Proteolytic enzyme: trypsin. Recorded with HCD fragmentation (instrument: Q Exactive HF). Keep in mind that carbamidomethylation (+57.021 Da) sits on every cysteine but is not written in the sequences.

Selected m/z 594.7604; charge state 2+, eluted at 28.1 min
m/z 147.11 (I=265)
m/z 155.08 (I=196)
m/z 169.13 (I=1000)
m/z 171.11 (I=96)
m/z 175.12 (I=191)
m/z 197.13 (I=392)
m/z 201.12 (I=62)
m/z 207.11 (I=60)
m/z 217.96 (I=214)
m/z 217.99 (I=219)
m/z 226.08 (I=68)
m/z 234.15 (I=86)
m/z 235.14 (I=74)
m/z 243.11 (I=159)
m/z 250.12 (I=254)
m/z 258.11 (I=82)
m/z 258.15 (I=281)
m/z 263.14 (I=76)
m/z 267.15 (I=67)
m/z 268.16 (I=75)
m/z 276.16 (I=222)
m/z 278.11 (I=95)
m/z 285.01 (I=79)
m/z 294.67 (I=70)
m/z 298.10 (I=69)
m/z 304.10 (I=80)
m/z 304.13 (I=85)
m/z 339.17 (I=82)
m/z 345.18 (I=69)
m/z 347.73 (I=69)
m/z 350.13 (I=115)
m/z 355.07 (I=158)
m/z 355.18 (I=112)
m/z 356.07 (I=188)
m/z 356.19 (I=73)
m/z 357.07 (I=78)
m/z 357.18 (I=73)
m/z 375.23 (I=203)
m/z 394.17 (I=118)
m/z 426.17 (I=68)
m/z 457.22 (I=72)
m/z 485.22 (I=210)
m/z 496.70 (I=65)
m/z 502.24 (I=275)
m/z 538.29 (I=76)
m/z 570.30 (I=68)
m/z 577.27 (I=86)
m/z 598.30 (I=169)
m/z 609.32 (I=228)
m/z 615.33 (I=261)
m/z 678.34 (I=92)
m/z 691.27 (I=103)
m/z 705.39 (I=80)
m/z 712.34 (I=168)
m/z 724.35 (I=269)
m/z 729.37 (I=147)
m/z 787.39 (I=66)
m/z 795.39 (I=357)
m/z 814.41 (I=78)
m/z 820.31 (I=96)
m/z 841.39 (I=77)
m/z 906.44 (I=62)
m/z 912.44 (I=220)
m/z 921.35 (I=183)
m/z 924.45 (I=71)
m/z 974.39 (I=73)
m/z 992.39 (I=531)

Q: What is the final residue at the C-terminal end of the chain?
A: K, that is, lysine.

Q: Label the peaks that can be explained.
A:
m/z 169.13: a2
m/z 992.39: y8
m/z 197.13: b2
m/z 147.11: y1
m/z 921.35: y7
m/z 394.17: y3
m/z 691.27: y5
m/z 820.31: y6
m/z 234.15: y2
m/z 268.16: b3
m/z 974.39: y8-18
m/z 496.70: y8(2+)

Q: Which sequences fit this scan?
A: PVATECHCSK
Match confidence: 99%

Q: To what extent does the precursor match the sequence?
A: The mass error is -0.1 ppm, as the calculated m/z is 594.7604.

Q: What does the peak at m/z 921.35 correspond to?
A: What appears at m/z 921.35 is y7, namely the last 7 residues (TECHCSK), charge 1+.

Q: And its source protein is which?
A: Follitropin subunit beta (FSHB, P04837), residues 95 to 104.

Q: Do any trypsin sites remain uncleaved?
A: Missed cleavages: none.